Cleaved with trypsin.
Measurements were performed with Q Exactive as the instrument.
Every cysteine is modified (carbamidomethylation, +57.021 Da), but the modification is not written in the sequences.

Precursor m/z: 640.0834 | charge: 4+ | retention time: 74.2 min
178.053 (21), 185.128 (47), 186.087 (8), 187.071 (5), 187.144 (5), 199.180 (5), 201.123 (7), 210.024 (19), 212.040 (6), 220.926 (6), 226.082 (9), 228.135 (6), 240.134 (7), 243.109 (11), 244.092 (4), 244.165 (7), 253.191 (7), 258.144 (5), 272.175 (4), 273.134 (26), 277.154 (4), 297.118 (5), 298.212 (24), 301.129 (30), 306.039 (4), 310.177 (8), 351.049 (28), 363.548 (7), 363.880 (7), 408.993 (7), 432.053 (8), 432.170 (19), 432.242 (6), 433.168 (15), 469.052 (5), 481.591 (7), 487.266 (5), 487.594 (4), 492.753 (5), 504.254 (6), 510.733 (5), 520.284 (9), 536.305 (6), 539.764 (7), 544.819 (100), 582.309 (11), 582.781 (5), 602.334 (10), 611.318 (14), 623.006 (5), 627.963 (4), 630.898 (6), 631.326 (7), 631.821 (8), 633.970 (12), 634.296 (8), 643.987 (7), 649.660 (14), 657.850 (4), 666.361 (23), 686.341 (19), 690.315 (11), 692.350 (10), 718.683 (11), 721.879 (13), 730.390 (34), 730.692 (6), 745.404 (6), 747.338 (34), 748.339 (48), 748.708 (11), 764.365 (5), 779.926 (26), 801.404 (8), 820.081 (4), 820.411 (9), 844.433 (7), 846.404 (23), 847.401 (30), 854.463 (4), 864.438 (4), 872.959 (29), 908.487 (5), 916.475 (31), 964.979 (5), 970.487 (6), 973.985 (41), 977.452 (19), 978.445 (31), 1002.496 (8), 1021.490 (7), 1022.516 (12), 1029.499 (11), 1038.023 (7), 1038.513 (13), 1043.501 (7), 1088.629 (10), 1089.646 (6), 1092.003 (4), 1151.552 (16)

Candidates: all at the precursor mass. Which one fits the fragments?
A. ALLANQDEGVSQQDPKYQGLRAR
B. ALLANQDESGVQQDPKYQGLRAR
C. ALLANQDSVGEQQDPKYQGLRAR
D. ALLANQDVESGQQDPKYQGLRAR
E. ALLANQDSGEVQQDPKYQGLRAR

E.

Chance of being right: 0.99
Fragment annotation: 185.128 is b2, 298.212 is b3, 363.548 is y9^3+, 363.880 is y9^3+ 13C, 432.242 is y7^2+, 487.266 is y12^3+, 520.284 is y13^3+, 536.305 is y9-NH3^2+, 544.819 is y9^2+, 582.309 is y15^3+, 602.334 is y10^2+, 611.318 is y16^3+, 649.660 is y17^3+, 657.850 is y11-NH3^2+, 666.361 is y11^2+, 692.350 is y18^3+, 721.879 is y12-NH3^2+, 730.390 is y12^2+, 779.926 is y13^2+, 864.438 is y15-NH3^2+, 872.959 is y15^2+, 916.475 is y16^2+, 964.979 is y17-H2O^2+, 973.985 is y17^2+, 1029.499 is y18-NH3^2+, 1038.023 is y18^2+, 1088.629 is y9